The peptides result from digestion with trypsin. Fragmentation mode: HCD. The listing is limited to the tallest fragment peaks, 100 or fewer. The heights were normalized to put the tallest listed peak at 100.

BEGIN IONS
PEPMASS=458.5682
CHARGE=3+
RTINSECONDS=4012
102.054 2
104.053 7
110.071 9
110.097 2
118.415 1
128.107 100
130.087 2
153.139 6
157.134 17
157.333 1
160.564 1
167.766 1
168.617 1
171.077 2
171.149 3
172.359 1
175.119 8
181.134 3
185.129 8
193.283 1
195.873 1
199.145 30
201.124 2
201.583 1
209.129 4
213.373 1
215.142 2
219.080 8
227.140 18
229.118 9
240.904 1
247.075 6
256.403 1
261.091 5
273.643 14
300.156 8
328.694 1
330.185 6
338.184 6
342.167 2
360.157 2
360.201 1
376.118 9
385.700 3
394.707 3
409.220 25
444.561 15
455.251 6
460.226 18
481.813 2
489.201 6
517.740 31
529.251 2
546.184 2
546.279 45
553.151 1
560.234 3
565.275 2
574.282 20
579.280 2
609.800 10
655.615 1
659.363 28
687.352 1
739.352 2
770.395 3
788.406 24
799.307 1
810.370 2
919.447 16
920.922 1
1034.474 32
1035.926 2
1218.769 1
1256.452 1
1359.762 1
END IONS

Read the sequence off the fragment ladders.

A precursor at m/z 458.5682 with charge 3+ means a neutral mass of 1372.683 Da.

Stepping through the y ions from the C-terminus, beginning from water plus a proton (19.018):
y1 175.119: +156.101 = R
y2 338.184: +163.065 = Y
y3 409.220: +71.036 = A
y4 546.279: +137.059 = H
y5 659.363: +113.084 = L/I
y6 788.406: +129.043 = E
y7 919.447: +131.041 = M
y8 1034.474: +115.027 = D
Mass difference, last y ion to MH+: 339.22 = an unresolved gap

b series read N-terminus first; origin at a proton (1.007):
b? 227.140: +226.133 = an unresolved gap
b? 455.251: +228.111 = a gap consistent with D + L/I, or E + V, or M + P

b 227.140 plus y 1034.474 differs from the neutral mass plus two protons by 113.08 = L/I

From these steps alone: [226.133]LDMELHAYR. Mass does not tell L from I, so L stands for either.

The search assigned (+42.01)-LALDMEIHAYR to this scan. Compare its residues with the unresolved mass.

- (+42.01)-LA: calculated 226.132, observed 226.133
Calculated mass 1372.681 Da; observed 1372.683 Da.

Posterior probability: 99%
Marked peaks: 175.119 y1 +R; 338.184 y2 +Y; 409.220 y3 +A; 546.279 y4 +H; 273.643 y4++; 659.363 y5 +I; 330.185 y5++; 788.406 y6 +E; 394.707 y6++; 919.447 y7 +M; 460.226 y7++; 1034.474 y8 +D; 517.740 y8++; 574.282 y9++ +L; 609.800 y10++ +A; 227.140 b2 +(+42.01)-LA; 455.251 b4 +LD; 529.251 y4-NH3; 770.395 y6-H2O; 385.700 y6-H2O++; 565.275 y9-H2O++; 209.129 b2-H2O; 128.107 a1; 199.145 a2; 687.352 precursor++; 157.134 internal-AL-CO; 185.129 internal-AL; 201.124 internal-LD-CO; 219.080 internal-DM-CO; 229.118 internal-LD; 247.075 internal-DM; 261.091 internal-ME; 300.156 internal-ALD; 360.157 internal-LDM; 376.118 internal-DME; 489.201 internal-LDME; 102.054 immonium E; 104.053 immonium M; 110.071 immonium H